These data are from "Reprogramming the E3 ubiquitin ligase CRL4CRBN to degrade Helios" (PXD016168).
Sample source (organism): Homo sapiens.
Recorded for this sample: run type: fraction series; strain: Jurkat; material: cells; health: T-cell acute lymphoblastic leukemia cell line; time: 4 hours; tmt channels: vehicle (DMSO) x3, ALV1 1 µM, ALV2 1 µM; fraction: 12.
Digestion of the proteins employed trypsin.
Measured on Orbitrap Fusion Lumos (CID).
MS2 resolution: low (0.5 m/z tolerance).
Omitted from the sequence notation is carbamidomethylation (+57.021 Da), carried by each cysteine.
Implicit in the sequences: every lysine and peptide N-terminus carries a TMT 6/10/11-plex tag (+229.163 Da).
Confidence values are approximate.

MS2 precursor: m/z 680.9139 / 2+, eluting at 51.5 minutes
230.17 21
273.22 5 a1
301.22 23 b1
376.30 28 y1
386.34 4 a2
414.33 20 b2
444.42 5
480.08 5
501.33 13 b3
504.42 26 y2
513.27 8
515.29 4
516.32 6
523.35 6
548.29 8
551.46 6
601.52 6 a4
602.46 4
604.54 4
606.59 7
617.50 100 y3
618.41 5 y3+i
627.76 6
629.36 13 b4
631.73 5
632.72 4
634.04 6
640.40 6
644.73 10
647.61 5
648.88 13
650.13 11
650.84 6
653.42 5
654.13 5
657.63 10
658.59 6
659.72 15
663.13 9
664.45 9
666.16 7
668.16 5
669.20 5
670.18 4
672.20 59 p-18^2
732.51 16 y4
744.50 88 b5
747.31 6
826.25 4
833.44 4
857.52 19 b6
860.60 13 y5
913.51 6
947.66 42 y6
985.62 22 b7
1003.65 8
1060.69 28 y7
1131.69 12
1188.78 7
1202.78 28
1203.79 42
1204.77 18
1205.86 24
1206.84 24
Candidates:
  ALSQDIQK, probability 0.99
Formula: C54[13C]8H107N13[15N]2O18
Precursor mass error: +0.4 ppm
Matched intensity: 56%
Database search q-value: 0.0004
Protein: Caprin-1 (CAPRIN1, Q14444)
Position in protein: 118-125
Neutral mass: 1359.813 Da
Residues the ladder does not order: none